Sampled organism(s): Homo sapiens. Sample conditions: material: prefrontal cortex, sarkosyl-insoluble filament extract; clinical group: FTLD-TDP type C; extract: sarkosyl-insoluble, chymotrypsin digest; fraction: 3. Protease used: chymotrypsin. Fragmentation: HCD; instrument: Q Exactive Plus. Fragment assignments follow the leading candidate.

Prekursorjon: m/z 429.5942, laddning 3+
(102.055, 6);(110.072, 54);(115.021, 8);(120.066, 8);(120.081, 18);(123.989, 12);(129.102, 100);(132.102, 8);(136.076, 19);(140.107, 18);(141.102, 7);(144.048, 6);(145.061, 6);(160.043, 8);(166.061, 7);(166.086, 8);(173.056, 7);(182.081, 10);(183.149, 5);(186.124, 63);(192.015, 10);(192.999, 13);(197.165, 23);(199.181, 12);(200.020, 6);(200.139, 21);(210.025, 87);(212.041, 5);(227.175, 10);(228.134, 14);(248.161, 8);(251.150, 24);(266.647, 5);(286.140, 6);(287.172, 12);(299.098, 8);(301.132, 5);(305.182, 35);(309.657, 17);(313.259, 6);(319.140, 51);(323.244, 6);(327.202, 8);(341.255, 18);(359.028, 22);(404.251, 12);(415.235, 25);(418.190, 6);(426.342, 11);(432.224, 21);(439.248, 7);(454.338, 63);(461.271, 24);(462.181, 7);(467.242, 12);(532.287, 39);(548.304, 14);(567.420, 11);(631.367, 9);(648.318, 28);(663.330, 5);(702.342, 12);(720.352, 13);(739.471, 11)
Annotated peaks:
120.066: y1 +T
248.161: y2 +K
305.182: y3 +G
404.251: y4 +V
461.271: y5 +G
548.304: y6 +S
663.330: y7 +D
720.352: y8 +G
341.255: b3 +KVI
454.338: b4 +I
567.420: b5 +L
739.471: b7 +GD
102.055: y1-H2O
287.172: y3-H2O
702.342: y8-H2O
323.244: b3-H2O
313.259: a3
426.342: a4
286.140: internal LGD
Best match: KVIILGDSGVGKT (very strong)
Error: +0.2 ppm; Intensity explained: 25%; Backbone bonds with an ion: 10 of 12; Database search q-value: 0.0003; Organism: Homo sapiens